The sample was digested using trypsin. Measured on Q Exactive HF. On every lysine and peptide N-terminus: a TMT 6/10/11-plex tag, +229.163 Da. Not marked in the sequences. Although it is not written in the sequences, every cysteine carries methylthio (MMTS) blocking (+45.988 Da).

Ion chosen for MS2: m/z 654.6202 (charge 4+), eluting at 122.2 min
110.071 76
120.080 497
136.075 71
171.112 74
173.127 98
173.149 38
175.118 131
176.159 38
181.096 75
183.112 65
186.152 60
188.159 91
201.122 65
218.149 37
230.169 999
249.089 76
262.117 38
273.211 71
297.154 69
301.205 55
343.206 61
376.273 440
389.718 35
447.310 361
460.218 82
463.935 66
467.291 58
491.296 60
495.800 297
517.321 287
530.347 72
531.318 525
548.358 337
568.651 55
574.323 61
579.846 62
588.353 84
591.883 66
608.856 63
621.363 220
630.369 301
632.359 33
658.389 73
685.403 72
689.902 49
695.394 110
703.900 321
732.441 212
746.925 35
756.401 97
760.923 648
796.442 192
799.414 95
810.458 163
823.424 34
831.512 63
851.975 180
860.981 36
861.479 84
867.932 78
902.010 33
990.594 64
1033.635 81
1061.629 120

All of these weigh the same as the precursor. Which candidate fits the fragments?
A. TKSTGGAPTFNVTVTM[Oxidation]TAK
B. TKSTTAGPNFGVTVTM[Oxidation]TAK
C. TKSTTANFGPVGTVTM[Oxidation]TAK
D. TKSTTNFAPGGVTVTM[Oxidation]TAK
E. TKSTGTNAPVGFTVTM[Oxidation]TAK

Option A. Matched b and y ions stand at 16 for A, 8 for B, 7 for C, 9 for D and 8 for E.

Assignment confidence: 99%
What each peak is: y1 376.273, y2 447.310, y3 548.358, y4 695.394, y5 796.442, b5(2+) 467.291, b6 990.594, b6(2+) 495.800, b7 1061.629, b7(2+) 531.318, b8(2+) 579.846, b9(2+) 630.369, b10(2+) 703.900, b11(2+) 760.923, b12(2+) 810.458, b13(2+) 860.981, y3-H2O 530.347, y5-CH4SO 732.441, y5-H2O(2+) 389.718, y6-CH4SO 831.512, b9-H2O(2+) 621.363, b13-H2O(2+) 851.975, b14-NH3(2+) 902.010, a7 1033.635, int. VT-CO 173.127, int. VT-H2O 183.112, int. VT 201.122, int. TM[Oxidation] 249.089, int. FN 262.117, int. PTFN 460.218, Imm-F 120.080, whole tag 230.169